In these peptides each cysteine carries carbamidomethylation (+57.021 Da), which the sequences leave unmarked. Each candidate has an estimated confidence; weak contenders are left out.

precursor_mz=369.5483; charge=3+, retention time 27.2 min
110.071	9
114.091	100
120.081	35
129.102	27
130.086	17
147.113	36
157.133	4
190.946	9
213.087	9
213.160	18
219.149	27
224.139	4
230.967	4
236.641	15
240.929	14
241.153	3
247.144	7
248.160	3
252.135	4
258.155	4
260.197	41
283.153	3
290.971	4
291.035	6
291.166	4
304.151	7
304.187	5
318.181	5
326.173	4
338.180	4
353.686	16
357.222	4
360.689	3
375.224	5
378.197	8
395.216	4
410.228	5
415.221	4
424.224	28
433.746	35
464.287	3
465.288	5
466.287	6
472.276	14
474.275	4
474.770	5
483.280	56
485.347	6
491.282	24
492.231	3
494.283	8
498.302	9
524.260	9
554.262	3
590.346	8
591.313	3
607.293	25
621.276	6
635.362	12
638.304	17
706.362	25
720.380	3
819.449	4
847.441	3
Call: [Acetyl]-VVTRHPDLK (high, 99%)
Theoretical neutral mass: 1105.6244 Da; Error: -1.2 ppm; Matched intensity: 60%; Protein: Calpain small subunit 1 (CAPNS1, P04632); Residues: 127-135; Taxon: Homo sapiens; Order taken from the database: T3-R4
Fragment assignments:
m/z 147.113: y1 +K
m/z 260.197: y2 +L
m/z 375.224: y3 +D
m/z 472.276: y4 +P
m/z 236.641: y4^2
m/z 433.746: y7^2 +TRH
m/z 483.280: y8^2 +V
m/z 241.153: b2 +[Acetyl]-VV
m/z 498.302: b4 +TR
m/z 635.362: b5 +H
m/z 318.181: b5^2
m/z 847.441: b7 +PD
m/z 424.224: b7^2
m/z 129.102: y1-H2O
m/z 130.086: y1-NH3
m/z 474.275: y8-H2O^2
m/z 474.770: y8-NH3^2
m/z 415.221: b7-H2O^2
m/z 114.091: a1
m/z 213.160: a2
m/z 819.449: a7
m/z 213.087: int. PD
m/z 258.155: int. TR
m/z 326.173: int. PDL
m/z 357.222: int. VTR
m/z 395.216: int. TRH
m/z 494.283: int. VTRH
m/z 110.071: immonium H

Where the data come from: The sample is from Homo sapiens. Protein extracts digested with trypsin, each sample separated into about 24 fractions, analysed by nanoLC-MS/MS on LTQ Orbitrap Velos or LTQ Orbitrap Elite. The enzyme used for digestion was trypsin. Fragmented by HCD.